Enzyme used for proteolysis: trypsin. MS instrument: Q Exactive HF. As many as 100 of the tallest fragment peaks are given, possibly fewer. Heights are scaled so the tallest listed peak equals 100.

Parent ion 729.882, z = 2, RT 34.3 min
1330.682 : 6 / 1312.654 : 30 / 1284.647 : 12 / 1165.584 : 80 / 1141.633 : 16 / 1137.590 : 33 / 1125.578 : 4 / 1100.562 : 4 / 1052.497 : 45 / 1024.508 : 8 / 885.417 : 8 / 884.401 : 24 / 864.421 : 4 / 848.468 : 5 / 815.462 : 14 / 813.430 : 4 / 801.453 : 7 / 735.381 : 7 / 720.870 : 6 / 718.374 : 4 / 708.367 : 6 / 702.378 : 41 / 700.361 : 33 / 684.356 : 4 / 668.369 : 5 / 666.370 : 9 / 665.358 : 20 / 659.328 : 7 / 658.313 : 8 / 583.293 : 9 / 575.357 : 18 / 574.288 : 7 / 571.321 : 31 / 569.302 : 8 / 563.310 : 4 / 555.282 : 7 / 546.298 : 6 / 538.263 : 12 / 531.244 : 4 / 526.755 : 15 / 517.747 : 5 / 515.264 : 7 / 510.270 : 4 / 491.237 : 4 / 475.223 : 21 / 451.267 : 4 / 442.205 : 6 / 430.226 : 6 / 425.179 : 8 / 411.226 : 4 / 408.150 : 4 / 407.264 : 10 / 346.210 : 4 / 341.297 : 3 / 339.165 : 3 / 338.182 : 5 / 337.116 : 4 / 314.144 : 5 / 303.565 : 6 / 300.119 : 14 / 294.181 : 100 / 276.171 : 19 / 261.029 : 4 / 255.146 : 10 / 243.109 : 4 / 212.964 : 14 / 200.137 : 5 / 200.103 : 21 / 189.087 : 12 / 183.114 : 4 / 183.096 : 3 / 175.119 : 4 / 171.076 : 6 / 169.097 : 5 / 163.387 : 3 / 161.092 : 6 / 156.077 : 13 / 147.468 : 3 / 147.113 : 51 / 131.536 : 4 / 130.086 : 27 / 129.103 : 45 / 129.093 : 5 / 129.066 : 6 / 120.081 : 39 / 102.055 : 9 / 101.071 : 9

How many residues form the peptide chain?
Peptide length = 13 residues.

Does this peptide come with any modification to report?
Nope.

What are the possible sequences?
TSEPSRPEPAIFK [confident, 99%]

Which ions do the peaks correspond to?
- imm(E), 102.06
- imm(F), 120.08
- y1-18, 129.10
- y1-17, 130.09
- y1, 147.11
- a2, 161.09
- PA internal, 169.10
- b2-18, 171.08
- b2, 189.09
- y2-18, 276.17
- y2, 294.18
- b3-18, 300.12
- y3, 407.26
- EPAI internal, 411.23
- b9^2, 491.24
- b10-18^2, 517.75
- b10^2, 526.76
- y10^2, 571.32
- b11-18^2, 574.29
- y5, 575.36
- b11^2, 583.29
- b6, 658.31
- prec-18^2, 720.87
- y7, 801.45
- b8, 884.40
- a10, 1024.51
- b10, 1052.50
- a11, 1137.59
- y10, 1141.63
- b11, 1165.58
- b12, 1312.65

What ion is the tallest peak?
m/z 294.181 corresponds to y2, i.e. the last 2 residues (FK), charge 1+.